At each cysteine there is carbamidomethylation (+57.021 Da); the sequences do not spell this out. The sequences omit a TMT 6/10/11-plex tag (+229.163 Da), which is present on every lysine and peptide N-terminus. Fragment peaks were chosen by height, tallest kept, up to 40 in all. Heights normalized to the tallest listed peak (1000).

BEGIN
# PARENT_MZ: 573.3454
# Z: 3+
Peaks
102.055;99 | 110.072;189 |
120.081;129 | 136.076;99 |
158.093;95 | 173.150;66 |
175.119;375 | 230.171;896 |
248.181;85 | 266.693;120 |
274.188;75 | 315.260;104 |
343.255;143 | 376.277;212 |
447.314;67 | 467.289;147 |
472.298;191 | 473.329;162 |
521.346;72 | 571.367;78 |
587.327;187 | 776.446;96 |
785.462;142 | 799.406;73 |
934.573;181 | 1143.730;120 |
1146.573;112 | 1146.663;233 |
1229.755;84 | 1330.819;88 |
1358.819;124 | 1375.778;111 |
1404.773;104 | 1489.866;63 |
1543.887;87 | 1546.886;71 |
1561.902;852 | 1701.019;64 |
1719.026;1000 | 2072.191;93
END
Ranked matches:
#1 LEVVDKSQVSR (prob. 98%)
Mods: only the fixed ones | Monoisotopic mass: 1717.0140 Da | Error: +0.2 ppm | Backbone bonds with an ion: 6 of 10 | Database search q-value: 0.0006 | Protein match: Lethal(3)malignant brain tumor-like protein 2 (L3MBTL2, Q969R5) | Precursor neutral mass: 1717.014 Da | Residues the ladder does not order: V4-D5, K6-S7, Q8-S10
Peak annotations:
175.119,y1
467.289,y6^2
1375.778,y10
343.255,b1
472.298,b2
571.367,b3
785.462,b5
1229.755,b7
158.093,y1-NH3
315.260,a1
102.055,imm(E)
230.171,tag ion

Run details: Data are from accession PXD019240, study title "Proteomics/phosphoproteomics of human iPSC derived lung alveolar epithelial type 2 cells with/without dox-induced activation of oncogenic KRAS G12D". The sample was prepared from Homo sapiens. Conditions of this sample: strain: iPSC line with NKX2-1 GFP and SFTPC tdTomato reporters; material: iPSC-derived alveolar epithelial type 2 cells; genotype: doxycycline-inducible KRAS G12D in AAVS1; extract: whole proteome; tmt mix: doxycycline vs vehicle. Proteolysis was carried out with trypsin. Mass spectrometer used: Q Exactive HF-X. Peaks come from MaxQuant's processed lists, in which most multiply charged fragments are given as 1+.